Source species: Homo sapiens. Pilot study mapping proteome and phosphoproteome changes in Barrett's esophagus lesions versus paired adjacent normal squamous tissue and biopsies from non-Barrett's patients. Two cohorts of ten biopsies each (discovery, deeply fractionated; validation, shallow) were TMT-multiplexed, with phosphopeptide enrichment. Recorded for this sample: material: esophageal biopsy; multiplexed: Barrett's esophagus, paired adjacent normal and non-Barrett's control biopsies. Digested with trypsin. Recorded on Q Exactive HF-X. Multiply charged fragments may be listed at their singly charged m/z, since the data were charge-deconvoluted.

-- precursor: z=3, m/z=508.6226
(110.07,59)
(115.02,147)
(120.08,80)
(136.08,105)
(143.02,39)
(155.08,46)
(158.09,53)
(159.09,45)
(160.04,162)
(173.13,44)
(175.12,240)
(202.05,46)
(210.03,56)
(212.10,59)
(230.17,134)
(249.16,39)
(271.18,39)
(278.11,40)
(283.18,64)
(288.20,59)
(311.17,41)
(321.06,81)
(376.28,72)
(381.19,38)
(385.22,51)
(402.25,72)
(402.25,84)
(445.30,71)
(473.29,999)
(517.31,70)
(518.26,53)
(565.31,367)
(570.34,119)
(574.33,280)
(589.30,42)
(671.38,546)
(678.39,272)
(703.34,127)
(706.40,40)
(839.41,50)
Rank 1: [TMT6plex]-TAAPPWPGGVSVR
Estimated confidence: confident, 99%
Not ruled out: none
Modified residues: a TMT 6/10/11-plex tag on the N-terminus; Elemental formula: C67[13C]4H111N18[15N]O18; Mass error: +0.0 ppm; Share of listed intensity explained: 56%; Backbone bonds with an ion: 7 of 12; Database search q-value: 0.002; Source protein: Rab-like protein 6 (RABL6, Q3YEC7); Protein's organism: Homo sapiens; Observed mass: 1522.846 Da; Stretches of unproven order: T1-A2, P5-W6, G9-V12
Assigned peaks: 155.08 [PG internal], 158.09 [y1-17], 159.09 [W immonium], 175.12 [y1], 212.10 [PGG internal], 230.17 [cleaved tag], 311.17 [PGGV internal], 381.19 [PPW internal], 402.25 [b2], 445.30 [a3], 473.29 [b3], 517.31 [y5], 570.34 [b4], 574.33 [y6], 671.38 [y7]